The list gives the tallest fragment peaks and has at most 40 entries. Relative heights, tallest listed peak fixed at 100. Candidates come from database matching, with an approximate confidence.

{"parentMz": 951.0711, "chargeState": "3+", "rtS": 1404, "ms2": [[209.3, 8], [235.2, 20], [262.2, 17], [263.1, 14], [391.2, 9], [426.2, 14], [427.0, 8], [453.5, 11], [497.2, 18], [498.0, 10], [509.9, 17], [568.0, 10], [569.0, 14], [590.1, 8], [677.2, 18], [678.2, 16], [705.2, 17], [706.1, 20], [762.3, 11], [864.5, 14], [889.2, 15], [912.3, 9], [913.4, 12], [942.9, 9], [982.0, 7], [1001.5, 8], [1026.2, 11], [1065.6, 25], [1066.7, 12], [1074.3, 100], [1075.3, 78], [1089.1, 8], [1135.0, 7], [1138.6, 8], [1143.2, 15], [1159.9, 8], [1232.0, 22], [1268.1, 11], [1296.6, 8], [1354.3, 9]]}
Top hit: DFYAAHPSADAANGSNEDRGEVADEDK
Assignment confidence: probable, 90%
Lower-ranked matches: none close
PTMs: none; Elemental formula: C117H171N35O49; Calculated monoisotopic mass: 2850.1965 Da; Share of listed intensity explained: 35%; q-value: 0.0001; From protein: Polycomb complex protein BMI-1 (BMI1, P35226); Position in protein: 96-122
Ion assignments:
y(2): 262.2
y(3): 391.2
b(3): 426.2
b(4): 497.2
y(9)²⁺: 509.9
b(5): 568.0
b(6): 705.2
b(8) or y(17)²⁺: 889.2
y(19)²⁺: 982.0
y(9)-NH3: 1001.5
y(21)²⁺: 1074.3

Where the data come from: The study's record names Homo sapiens and Human coronavirus OC43. Sample details: strain: HEK293; material: cells. Protease for the digest: trypsin. Acquisition: HCD on Orbitrap Fusion Lumos. Fragment masses are of low resolution, good to about 0.5 m/z.